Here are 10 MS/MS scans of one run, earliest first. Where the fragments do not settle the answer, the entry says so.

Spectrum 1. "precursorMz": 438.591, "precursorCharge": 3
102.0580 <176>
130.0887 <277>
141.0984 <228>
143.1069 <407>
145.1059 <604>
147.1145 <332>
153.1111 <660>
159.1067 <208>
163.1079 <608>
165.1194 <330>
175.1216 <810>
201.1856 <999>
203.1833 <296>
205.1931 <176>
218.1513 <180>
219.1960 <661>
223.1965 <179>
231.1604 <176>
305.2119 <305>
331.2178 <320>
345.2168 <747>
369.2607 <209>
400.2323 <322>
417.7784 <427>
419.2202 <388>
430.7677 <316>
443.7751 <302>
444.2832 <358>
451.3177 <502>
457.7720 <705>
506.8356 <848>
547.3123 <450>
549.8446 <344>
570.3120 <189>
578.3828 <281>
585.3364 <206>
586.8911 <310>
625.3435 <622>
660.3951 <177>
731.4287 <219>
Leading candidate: [iTRAQ8plex]-RVEPQPQR - long shot
Observed mass: 1312.751 Da
Ions assigned:
* 175.1216 = y1
* 400.2323 = y3
* 625.3435 = y5
* 231.1604 = b1 2+
* 345.2168 = b3 2+
* 457.7720 = b5 2+
* 305.2119 = whole tag

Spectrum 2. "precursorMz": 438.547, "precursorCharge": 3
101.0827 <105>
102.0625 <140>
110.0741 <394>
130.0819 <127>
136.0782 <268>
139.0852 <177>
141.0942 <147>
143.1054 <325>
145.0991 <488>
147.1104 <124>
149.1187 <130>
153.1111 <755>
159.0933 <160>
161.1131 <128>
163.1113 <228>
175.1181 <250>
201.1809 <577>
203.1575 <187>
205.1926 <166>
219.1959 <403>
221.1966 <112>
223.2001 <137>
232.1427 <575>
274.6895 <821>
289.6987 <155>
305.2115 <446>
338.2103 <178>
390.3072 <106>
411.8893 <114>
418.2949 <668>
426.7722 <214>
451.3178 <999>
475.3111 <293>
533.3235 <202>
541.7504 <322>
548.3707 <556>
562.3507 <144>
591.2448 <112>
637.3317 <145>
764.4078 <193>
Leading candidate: [iTRAQ8plex]-LC[Methylthio]RDEDGR - likely
Observed mass: 1312.619 Da
Ions assigned:
* 175.1181 = y1
* 232.1427 = y2
* 591.2448 = y5
* 418.2949 = b1
* 541.7504 = b6 2+
* 390.3072 = a1
* 305.2115 = whole tag

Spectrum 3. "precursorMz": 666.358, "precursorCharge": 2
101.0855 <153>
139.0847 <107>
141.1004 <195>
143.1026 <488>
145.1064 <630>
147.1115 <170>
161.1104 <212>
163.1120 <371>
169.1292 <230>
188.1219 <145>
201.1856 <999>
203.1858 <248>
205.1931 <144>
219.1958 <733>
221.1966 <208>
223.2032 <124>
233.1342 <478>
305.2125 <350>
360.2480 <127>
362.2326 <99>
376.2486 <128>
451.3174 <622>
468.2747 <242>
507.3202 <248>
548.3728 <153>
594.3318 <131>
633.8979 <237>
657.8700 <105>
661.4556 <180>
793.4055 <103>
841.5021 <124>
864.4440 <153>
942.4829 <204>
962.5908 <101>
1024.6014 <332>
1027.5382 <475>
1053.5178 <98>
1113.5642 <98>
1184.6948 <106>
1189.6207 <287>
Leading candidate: no reliable match
Observed mass: 1330.701 Da

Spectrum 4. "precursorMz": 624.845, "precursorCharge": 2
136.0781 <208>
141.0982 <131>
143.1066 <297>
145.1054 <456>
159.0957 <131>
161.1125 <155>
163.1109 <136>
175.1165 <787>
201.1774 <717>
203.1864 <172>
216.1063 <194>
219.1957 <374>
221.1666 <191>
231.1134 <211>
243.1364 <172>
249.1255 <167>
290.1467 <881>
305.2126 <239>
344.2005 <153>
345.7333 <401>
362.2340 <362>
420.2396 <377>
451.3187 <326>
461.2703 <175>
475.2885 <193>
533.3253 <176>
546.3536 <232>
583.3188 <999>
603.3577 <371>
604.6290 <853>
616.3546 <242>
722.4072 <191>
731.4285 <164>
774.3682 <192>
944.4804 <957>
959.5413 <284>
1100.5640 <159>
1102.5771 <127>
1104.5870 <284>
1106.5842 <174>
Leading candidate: unidentified
Observed mass: 1247.675 Da

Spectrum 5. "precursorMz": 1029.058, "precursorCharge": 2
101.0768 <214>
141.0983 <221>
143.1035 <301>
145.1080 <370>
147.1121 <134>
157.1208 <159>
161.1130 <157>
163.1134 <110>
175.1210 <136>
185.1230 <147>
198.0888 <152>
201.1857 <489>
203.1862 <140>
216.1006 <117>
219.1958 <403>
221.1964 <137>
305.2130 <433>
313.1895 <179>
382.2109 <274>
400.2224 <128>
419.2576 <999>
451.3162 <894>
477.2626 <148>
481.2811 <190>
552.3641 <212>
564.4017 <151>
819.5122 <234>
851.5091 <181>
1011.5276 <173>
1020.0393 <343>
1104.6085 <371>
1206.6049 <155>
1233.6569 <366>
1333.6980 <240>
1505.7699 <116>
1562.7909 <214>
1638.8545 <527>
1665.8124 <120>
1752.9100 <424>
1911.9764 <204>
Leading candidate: [iTRAQ8plex]-NPGGQFSVDEGITK[iTRAQ8plex] - toss-up
Observed mass: 2056.101 Da
Ions assigned:
* 451.3162 = y1
* 552.3641 = y2
* 851.5091 = y5
* 1638.8545 = y13
* 419.2576 = b1
* 1206.6049 = b9
* 1505.7699 = b12
* 1020.0393 = precursor-H2O 2+
* 305.2130 = whole tag

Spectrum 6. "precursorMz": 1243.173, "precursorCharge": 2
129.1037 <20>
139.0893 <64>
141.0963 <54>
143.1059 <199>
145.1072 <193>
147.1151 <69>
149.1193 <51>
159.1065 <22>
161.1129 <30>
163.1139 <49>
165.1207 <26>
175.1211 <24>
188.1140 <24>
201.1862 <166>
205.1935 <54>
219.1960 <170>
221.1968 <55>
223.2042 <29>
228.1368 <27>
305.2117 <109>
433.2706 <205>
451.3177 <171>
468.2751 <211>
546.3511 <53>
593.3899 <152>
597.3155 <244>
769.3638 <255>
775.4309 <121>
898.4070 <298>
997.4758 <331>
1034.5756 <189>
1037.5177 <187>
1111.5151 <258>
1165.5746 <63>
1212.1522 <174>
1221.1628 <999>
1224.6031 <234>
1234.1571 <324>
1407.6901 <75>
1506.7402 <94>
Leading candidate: unassigned
Observed mass: 2484.331 Da

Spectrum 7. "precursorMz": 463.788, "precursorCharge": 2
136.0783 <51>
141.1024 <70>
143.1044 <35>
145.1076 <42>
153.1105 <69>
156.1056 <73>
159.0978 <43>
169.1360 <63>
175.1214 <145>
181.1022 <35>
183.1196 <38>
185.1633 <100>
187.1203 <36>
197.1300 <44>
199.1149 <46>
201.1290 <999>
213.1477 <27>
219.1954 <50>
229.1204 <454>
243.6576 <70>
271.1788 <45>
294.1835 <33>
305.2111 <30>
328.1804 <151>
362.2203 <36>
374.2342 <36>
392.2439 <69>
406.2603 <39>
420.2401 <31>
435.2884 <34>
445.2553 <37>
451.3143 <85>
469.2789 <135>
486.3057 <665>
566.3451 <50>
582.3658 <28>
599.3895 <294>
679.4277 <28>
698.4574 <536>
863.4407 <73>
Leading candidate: none found
Observed mass: 925.561 Da

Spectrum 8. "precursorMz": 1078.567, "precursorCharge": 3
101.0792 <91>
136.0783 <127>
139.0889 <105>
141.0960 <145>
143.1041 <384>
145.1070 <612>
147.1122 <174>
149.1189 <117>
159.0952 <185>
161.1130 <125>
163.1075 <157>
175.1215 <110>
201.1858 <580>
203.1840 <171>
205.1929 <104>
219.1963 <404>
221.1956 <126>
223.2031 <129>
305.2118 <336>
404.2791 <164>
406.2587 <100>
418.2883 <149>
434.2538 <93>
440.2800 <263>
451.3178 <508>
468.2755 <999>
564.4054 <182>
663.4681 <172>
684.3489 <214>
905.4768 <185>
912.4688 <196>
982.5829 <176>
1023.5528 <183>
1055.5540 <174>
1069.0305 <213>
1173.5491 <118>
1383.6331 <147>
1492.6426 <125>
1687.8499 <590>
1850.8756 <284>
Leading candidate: none found
Observed mass: 3232.679 Da

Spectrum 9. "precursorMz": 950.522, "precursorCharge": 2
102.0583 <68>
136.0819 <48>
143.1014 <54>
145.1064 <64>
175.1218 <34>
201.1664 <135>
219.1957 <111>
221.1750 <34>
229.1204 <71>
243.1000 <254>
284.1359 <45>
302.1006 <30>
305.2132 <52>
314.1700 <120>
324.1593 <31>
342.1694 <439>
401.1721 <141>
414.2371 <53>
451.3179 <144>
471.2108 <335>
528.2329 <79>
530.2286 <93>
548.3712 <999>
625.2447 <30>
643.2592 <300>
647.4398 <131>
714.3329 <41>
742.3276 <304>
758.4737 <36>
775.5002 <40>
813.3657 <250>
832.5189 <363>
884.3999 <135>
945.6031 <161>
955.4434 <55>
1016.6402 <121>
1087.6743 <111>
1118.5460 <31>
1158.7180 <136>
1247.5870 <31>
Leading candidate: [Acetyl]-AEVEGDVAAAIGQVPK[iTRAQ8plex] - near certain
Elemental formula: C76[13C]7H138N21[15N]O28; Share of listed intensity explained: 84%; Observed mass: 1899.029 Da
Ions assigned:
* 451.3179 = y1
* 548.3712 = y2
* 647.4398 = y3
* 775.5002 = y4
* 832.5189 = y5
* 945.6031 = y6
* 1016.6402 = y7
* 1087.6743 = y8
* 1158.7180 = y9
* 243.1000 = b2
* 342.1694 = b3
* 471.2108 = b4
* 528.2329 = b5
* 643.2592 = b6
* 742.3276 = b7
* 813.3657 = b8
* 884.3999 = b9
* 955.4434 = b10
* 758.4737 = y4-NH3
* 324.1593 = b3-H2O
* 625.2447 = b6-H2O
* 314.1700 = a3
* 714.3329 = a7
* 229.1204 = int(EV)
* 302.1006 = int(EGD)
* 305.2132 = whole tag

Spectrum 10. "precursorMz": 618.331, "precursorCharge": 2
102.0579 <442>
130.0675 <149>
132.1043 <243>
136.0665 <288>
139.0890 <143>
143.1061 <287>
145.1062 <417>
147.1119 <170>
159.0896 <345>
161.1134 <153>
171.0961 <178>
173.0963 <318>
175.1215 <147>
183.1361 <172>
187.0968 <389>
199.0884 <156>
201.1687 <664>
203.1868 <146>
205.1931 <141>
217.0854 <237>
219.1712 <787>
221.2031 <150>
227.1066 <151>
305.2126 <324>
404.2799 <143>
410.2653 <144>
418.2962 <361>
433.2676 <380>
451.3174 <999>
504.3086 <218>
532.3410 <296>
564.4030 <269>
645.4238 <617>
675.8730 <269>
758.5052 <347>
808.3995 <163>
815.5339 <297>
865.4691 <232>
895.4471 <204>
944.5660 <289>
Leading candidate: unassigned
Observed mass: 1234.647 Da

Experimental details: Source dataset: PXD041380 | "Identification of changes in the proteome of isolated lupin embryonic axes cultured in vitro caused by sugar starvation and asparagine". Organisms in this study: Lupinus albus and Lupinus mutabilis. The sample: material: embryonic axes; time: 96 h in vitro culture; medium: Heller medium. The peptides come from proteins digested with trypsin. Analysis was carried out on Q Exactive.